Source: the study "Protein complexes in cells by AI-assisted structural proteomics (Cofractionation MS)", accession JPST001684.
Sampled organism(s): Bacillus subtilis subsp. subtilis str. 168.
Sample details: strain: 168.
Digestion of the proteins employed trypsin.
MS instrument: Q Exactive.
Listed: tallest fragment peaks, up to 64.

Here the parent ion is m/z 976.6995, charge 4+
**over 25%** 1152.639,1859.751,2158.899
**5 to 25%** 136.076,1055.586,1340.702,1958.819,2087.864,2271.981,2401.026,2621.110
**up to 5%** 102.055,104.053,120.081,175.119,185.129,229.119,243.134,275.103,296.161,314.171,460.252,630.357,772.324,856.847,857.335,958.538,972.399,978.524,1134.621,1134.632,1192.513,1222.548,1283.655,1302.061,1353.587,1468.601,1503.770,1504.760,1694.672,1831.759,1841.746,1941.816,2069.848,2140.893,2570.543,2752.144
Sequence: EREAGNDEAHLMDEDFVEALEYGMPPTGGLGIGIDR, confident, 99%
Elemental formula: C166H255N45O60S2
Precursor mass error: -1.0 ppm
Intensity explained: 95%
Backbone bonds with an ion: 20 of 35
Protein: Lysine--tRNA ligase (lysS, P37477)
Position in protein: 441-476
Precursor neutral mass: 3902.769 Da
Peaks accounted for: 175.119 -> y1, 460.252 -> y4, 630.357 -> y6, 958.538 -> y10, 1055.586 -> y11, 1152.639 -> y12, 1340.702 -> y14, 1503.770 -> y15, 772.324 -> b7, 972.399 -> b9, 1222.548 -> b11, 1353.587 -> b12, 1468.601 -> b13, 856.847 -> b15++, 1859.751 -> b16, 1958.819 -> b17, 2087.864 -> b18, 2158.899 -> b19, 2271.981 -> b20, 2401.026 -> b21, 2621.110 -> b23, 2752.144 -> b24, 1134.621 -> y12-H2O, 1694.672 -> b15-H2O, 1841.746 -> b16-H2O, 2069.848 -> b18-H2O, 2140.893 -> b19-H2O, 1192.513 -> b21-NH3++, 1302.061 -> b23-H2O++, 102.055 -> a1, 1831.759 -> a16, 185.129 -> int. AL, 229.119 -> int. VE, 243.134 -> int. LE, 296.161 -> int. PPT, 314.171 -> int. EAL, 104.053 -> Imm-M, 120.081 -> Imm-F, 136.076 -> Imm-Y